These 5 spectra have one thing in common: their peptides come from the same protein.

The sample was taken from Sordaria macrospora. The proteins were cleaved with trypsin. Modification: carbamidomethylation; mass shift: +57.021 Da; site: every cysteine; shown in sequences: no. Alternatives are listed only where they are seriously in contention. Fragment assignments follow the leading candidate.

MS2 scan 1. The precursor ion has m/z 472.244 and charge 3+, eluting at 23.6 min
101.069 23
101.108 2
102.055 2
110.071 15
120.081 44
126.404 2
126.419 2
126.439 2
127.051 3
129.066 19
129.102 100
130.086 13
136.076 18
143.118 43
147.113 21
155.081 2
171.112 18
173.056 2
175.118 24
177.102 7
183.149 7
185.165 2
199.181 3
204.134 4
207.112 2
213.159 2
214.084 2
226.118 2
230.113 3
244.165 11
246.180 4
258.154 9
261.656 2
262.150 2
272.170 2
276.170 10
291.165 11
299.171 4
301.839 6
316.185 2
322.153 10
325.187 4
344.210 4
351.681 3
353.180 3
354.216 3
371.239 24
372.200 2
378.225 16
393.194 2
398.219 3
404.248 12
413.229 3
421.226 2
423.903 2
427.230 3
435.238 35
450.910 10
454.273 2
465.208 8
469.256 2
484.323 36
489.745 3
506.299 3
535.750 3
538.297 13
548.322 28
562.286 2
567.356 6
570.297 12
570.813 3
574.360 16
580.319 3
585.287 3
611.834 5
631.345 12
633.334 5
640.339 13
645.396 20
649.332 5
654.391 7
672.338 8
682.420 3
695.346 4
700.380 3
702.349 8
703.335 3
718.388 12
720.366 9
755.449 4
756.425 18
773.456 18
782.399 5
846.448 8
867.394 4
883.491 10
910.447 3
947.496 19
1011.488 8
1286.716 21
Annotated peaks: K immonium at 101.108 | F immonium at 120.081 | b2 at 129.066 | y1 at 175.118 | y2-CH4SO at 258.154 | y2 at 322.153 | b7-H2O^2 at 351.681 | y3-CH4SO at 371.239 | y3 at 435.238 | p-CH4SO^3 at 450.910 | y4-CH4SO at 484.323 | y9-CH4SO^2 at 538.297 | y4 at 548.322 | y9^2 at 570.297 | b6 at 633.334 | y11-CH4SO^2 at 640.339 | y11^2 at 672.338 | y5 at 695.346 | b7-H2O at 702.349 | b7-NH3 at 703.335 | y6-CH4SO at 718.388 | b7 at 720.366 | y6 at 782.399 | y7-CH4SO at 846.448 | b8 at 867.394 | y7 at 910.447 | y8-CH4SO at 947.496 | y8 at 1011.488
Proposed peptide: AGFKTQSM[Oxidation]LLM[Oxidation]R (confidence 0.99)

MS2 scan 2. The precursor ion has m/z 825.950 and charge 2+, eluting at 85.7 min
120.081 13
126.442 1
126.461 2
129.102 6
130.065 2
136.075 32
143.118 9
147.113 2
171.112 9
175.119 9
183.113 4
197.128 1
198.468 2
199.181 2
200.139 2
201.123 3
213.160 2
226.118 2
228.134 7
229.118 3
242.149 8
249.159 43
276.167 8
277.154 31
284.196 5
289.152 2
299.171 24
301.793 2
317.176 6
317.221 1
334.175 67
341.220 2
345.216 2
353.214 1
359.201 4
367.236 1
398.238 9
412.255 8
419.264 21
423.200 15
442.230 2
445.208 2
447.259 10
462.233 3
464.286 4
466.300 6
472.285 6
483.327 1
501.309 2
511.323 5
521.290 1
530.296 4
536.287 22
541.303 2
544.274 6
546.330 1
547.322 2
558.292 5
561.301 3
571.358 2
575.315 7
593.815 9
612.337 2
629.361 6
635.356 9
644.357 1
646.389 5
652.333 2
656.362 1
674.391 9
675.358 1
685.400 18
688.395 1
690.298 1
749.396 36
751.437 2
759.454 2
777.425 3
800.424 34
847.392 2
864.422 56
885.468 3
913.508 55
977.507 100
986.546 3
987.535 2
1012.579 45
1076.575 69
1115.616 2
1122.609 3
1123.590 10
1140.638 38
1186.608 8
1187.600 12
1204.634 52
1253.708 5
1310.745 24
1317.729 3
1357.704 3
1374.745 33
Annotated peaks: Y immonium at 136.075 | int. LG-CO at 143.118 | int. LG at 171.112 | y1 at 175.119 | int. QV-CO at 200.139 | int. LD-CO at 201.123 | int. VL at 213.160 | int. QV at 228.134 | int. LD at 229.118 | int. LQ at 242.149 | a2 at 249.159 | y2 at 276.167 | b2 at 277.154 | int. LGL at 284.196 | int. GLQ at 299.171 | b3 at 334.175 | int. LQV at 341.220 | y3-CH4SO at 359.201 | int. GLQV at 398.238 | int. LGLQ at 412.255 | a4 at 419.264 | y3 at 423.200 | int. VLDN at 442.230 | b4 at 447.259 | y4-CH4SO at 472.285 | y4 at 536.287 | a5 at 547.322 | b5-NH3 at 558.292 | y5-CH4SO at 571.358 | b5 at 575.315 | y10-H2O^2 at 593.815 | y5 at 635.356 | a6 at 646.389 | b6 at 674.391 | y6-CH4SO at 685.400 | y6 at 749.396 | y7-CH4SO at 800.424 | y7-NH3 at 847.392 | y7 at 864.422 | b8-NH3 at 885.468 | y8-CH4SO at 913.508 | y8 at 977.507 | y9-CH4SO at 1012.579 | y9 at 1076.575 | b10 at 1115.616 | y10-CH4SO at 1140.638 | y10-H2O at 1186.608 | y10-NH3 at 1187.600 | y10 at 1204.634 | y12-CH4SO at 1310.745 | y11 at 1317.729 | b12-H2O at 1357.704 | y12 at 1374.745
Proposed peptide: YLGLQVLDNVIM[Oxidation]TR (confidence 0.99)

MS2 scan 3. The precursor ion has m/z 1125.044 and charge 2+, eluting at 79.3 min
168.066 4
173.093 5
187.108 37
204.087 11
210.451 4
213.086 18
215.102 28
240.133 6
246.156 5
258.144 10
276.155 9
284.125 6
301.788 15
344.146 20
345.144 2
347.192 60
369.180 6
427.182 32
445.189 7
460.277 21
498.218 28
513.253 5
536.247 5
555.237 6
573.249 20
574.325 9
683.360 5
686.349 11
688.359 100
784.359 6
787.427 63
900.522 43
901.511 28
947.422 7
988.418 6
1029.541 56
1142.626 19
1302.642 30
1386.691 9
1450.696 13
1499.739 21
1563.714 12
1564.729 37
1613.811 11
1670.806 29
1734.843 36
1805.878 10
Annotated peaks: int. TA at 173.093 | a2 at 187.108 | b2 at 215.102 | y2-H2O at 258.144 | y2 at 276.155 | b3 at 344.146 | y3 at 347.192 | b4-H2O at 427.182 | b4 at 445.189 | y4 at 460.277 | b5-H2O at 498.218 | b6-H2O at 555.237 | b6 at 573.249 | y5 at 574.325 | b7 at 686.349 | y6 at 688.359 | y7 at 787.427 | y8 at 900.522 | b9 at 947.422 | y9 at 1029.541 | y10 at 1142.626
Proposed peptide: DVETAGLNM[Oxidation]CLELVNNIAEK (confidence 0.99)

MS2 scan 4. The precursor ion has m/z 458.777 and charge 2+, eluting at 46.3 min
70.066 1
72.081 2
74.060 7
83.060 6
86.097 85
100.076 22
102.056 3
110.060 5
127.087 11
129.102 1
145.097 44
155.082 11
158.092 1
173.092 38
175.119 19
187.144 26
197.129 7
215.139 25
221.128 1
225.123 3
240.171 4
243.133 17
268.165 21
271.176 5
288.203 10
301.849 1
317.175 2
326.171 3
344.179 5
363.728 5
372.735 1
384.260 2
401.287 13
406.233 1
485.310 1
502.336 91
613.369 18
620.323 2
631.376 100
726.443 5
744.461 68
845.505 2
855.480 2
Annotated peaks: T immonium at 74.060 | L/I immonium at 86.097 | E immonium at 102.056 | a2 at 145.097 | b2-H2O at 155.082 | y1-NH3 at 158.092 | b2 at 173.092 | y1 at 175.119 | int. TL-CO at 187.144 | int. TL-H2O at 197.129 | int. TL at 215.139 | int. LE-H2O at 225.123 | int. LE at 243.133 | b3-H2O at 268.165 | y2-NH3 at 271.176 | y2 at 288.203 | int. TLE-H2O at 326.171 | int. TLE at 344.179 | y6-H2O^2 at 363.728 | y6^2 at 372.735 | y3-NH3 at 384.260 | y3 at 401.287 | y4-NH3 at 485.310 | y4 at 502.336 | y5-H2O at 613.369 | y5 at 631.376 | y6-H2O at 726.443 | y6 at 744.461 | y7 at 845.505
Proposed peptide: ATLETLLR (confidence 0.99)

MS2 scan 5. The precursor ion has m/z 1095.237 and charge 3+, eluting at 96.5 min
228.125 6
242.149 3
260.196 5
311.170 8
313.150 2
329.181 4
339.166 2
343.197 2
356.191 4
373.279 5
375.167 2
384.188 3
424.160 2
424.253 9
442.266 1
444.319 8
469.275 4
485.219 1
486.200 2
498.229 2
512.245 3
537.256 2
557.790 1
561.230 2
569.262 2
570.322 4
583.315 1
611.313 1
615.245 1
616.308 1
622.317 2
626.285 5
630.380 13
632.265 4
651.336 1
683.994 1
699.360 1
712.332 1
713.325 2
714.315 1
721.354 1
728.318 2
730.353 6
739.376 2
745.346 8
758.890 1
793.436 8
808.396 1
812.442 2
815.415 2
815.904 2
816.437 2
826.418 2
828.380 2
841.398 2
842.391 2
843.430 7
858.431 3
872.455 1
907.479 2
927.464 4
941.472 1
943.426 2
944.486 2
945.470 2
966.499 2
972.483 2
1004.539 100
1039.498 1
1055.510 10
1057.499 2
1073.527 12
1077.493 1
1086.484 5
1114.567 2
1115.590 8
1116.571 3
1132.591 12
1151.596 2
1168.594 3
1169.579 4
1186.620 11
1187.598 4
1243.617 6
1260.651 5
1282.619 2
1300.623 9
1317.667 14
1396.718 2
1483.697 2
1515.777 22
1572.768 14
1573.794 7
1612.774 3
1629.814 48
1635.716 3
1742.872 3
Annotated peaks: int. LQ at 242.149 | y2 at 260.196 | b3-H2O at 311.170 | int. GGPT at 313.150 | b3 at 329.181 | int. TLQ at 343.197 | int. GGLQ at 356.191 | y3 at 373.279 | int. CLT at 375.167 | int. PTGQ at 384.188 | b4-H2O at 424.253 | b4 at 442.266 | y4 at 444.319 | int. PTGQQ at 512.245 | y10-H2O^2 at 557.790 | int. PNYGE at 561.230 | b5 at 570.322 | y11-NH3^2 at 622.317 | y6 at 630.380 | int. PNYGEA at 632.265 | b6-H2O at 712.332 | b6-NH3 at 713.325 | b6 at 730.353 | y7 at 793.436 | y16^2 at 815.415 | b7-NH3 at 826.418 | b7 at 843.430 | y8 at 907.479 | b8-NH3 at 927.464 | b8 at 944.486 | y9 at 1004.539 | b9-H2O at 1055.510 | b9 at 1073.527 | y10 at 1132.591 | b10-H2O at 1168.594 | b10-NH3 at 1169.579 | b10 at 1186.620 | b11 at 1243.617 | y11 at 1260.651 | y12 at 1317.667 | b13-NH3 at 1396.718 | y14 at 1515.777 | y16-NH3 at 1612.774 | y16 at 1629.814
Proposed peptide: NITLQCLTEIGGLQIGGPTGQQPNYGEALIK (confidence 0.99)

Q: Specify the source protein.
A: Importin N-terminal domain-containing protein (SMACR_02502, A0A8S8ZG42).

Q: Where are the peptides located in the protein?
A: YLGLQVLDNVIMTR (57-70), ATLETLLR (204-211), NITLQCLTEIGGLQIGGPTGQQPNYGEALIK (242-272), DVETAGLNMCLELVNNIAEK (886-905), AGFKTQSMLLMR (937-948).

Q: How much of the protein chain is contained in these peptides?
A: Coverage: 85 of 1078 residues, 8%.